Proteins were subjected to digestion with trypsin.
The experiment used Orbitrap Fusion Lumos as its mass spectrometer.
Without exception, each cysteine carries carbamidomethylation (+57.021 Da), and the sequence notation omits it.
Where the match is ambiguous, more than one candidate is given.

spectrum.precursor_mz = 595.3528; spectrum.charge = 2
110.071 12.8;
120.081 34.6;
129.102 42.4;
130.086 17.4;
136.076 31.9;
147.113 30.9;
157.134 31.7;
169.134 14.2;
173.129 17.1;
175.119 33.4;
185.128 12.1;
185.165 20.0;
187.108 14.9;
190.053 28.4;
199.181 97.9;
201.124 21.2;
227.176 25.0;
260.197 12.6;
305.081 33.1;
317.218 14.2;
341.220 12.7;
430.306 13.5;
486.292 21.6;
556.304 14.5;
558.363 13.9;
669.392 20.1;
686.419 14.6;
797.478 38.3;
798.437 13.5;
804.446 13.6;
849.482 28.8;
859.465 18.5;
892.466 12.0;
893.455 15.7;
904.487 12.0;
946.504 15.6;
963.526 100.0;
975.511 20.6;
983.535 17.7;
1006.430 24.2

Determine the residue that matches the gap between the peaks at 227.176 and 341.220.
A residue mass of 114.043, that of asparagine (N), matches the observed gap of 114.044.

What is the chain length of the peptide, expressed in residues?
Residue count: 10.

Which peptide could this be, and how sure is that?
LINYQQLGLK, confident

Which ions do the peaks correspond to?
147.11,y1
260.20,y2
317.22,y3
430.31,y4
558.36,y5
686.42,y6
849.48,y7
963.53,y8
227.18,b2
341.22,b3
129.10,y1-18
130.09,y1-17
669.39,y6-17
946.50,y8-17
199.18,a2
136.08,immonium Y

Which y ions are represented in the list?
y1, y2, y3, y4, y5, y6, y7 and y8.

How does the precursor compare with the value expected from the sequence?
Calculated m/z: 595.3506; error: +3.7 ppm.

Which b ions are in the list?
b2 and b3.

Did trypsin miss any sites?
No missed cleavages.